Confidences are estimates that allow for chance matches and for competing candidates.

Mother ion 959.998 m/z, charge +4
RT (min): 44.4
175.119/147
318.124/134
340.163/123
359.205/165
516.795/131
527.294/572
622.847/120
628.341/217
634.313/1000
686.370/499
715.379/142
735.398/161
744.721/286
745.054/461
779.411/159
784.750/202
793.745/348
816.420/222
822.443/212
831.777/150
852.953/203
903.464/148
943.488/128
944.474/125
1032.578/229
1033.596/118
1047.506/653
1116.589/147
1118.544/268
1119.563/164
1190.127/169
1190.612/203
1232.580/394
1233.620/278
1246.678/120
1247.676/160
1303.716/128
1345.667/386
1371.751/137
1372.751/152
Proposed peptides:
1. VGMALGHRPIPNQPPTAAHTANFLLNASGSTSTPAPSR - very likely, 90%
Formula: C166H266N52O51S
Calculated mass: 3835.9540 Da
Order not shown by the fragments: V1-R8, P9-I10, P11-Q13, P14-N22, S28-G29, P34-A35, P36-S37
Ions assigned: {"1047.506": "y11", "527.294": "y5", "686.370": "b13++", "745.054": "b22+++ M+1", "1232.580": "y13", "1345.667": "y14", "793.745": "b23+++", "744.721": "b22+++", "1233.620": "y25++", "1118.544": "y12", "1032.578": "b10", "816.420": "y8", "628.341": "y6", "822.443": "b8", "1190.127": "b23++", "359.205": "y3", "1372.751": "b13 M+1", "903.464": "y9", "1116.589": "b22++", "175.119": "y1", "715.379": "y7", "1371.751": "b13", "516.795": "b10++", "340.163": "internal-PNQ"}

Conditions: The biological material was derived from Homo sapiens. Fragmented using HCD.